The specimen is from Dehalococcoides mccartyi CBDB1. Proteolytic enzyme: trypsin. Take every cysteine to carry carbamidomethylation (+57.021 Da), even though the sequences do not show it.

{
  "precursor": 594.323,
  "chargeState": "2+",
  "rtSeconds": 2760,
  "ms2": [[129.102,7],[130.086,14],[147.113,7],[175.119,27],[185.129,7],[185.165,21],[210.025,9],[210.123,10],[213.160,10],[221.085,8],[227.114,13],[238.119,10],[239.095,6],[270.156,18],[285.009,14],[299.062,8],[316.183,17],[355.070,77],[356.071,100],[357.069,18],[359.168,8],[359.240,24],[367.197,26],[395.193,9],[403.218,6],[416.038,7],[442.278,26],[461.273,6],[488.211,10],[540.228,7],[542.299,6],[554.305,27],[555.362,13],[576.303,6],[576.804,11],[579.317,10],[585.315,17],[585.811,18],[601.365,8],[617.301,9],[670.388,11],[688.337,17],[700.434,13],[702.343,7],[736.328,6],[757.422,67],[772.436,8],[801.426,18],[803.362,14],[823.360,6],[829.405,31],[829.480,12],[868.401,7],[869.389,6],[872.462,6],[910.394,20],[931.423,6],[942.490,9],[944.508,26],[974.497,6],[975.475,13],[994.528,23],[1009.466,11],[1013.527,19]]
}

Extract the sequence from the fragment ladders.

Converting the precursor at m/z 594.323 (2+) to neutral mass gives 1186.631 Da.

The y series goes from the C-terminus, and its starting value is water plus a proton (19.018):
y1 175.119: +156.101 = R
y3 359.240: +184.121 = a gap that may be A + L/I (this step gives no order)
y5 601.365: +242.125 = a gap that may be E + L/I, or K + N (this step gives no order)
y6 700.434: +99.069 = V
y7 829.480: +129.046 = E
y8 944.508: +115.028 = D
MH+ exceeds the last y ion by 243.13, corresponding to a gap that may be D + K, or R + S (this step gives no order)

b series from the N-terminal end, starting value H+ (1.007):
b? 359.168: +358.161 = a gap that this step does not resolve
b? 488.211: +129.043 = E
b? 829.405: +341.194 = a gap that this step does not resolve
b? 942.490: +113.085 = L/I
b? 1013.527: +71.037 = A
Gap from the last b ion to MH+ - H2O: 156.10 = R

Together the steps give <243.13>DEV<242.125>LAR, with each open stretch written as its mass. Each L may be isoleucine.

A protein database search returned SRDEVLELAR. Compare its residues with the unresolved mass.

243.13 Da is SR, whose residues add up to 243.133.
242.125 Da is LE, whose residues add up to 242.127.
Whole peptide: calculated 1186.631 Da, measured 1186.631.

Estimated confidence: 99%
Fragment annotation: 175.119 (y_1), 227.114 (b_2-NH3), 359.168 (b_3), 359.240 (y_3), 488.211 (b_4), 542.299 (y_9-NH3^2), 585.315 (precursor-H2O^2), 585.811 (precursor-NH3^2), 601.365 (y_5), 700.434 (y_6), 829.405 (b_7), 829.480 (y_7), 942.490 (b_8), 944.508 (y_8), 1013.527 (b_9)